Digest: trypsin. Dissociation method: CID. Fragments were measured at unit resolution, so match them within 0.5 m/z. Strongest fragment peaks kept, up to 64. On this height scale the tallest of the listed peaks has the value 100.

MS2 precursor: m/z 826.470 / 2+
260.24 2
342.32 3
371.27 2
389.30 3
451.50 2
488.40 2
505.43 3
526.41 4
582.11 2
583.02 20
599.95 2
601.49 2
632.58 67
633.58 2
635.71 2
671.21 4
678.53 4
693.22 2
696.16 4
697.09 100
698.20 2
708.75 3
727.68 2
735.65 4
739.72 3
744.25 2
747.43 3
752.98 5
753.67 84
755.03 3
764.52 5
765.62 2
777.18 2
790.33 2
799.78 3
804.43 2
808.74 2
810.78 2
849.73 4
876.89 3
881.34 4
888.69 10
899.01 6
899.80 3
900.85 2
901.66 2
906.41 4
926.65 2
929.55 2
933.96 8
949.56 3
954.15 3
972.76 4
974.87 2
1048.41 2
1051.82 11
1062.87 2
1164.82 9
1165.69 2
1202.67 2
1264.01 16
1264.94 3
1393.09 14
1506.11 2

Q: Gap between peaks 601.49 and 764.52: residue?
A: The peaks are 163.03 apart, matching tyrosine (Y) with residue mass 163.06.

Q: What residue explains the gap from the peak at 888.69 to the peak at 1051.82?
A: Gap: 163.13 | Match: tyrosine (Y) | Residue mass: 163.06

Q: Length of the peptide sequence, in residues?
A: A total of 11 residues.

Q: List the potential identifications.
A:
1) (tmtpro)-LMEPIYLVEIQ	0.99

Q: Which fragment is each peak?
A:
m/z 1264.01: b8
m/z 1393.09: b9
m/z 1051.82: b6
m/z 888.69: b5
m/z 1164.82: b7
m/z 764.52: y6
m/z 678.53: b3
m/z 389.30: y3
m/z 1264.94: b8 iso1
m/z 974.87: y8
m/z 601.49: y5
m/z 488.40: y4
m/z 1506.11: b10
m/z 260.24: y2
m/z 765.62: y6 iso1
m/z 1165.69: b7 iso1

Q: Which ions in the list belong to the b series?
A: b3, b5, b6, b7, b8, b9 and b10.

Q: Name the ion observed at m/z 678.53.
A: It is b3 at m/z 678.53: the first 3 residues (LME), charge 1+.

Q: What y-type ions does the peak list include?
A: y2, y3, y4, y5, y6 and y8.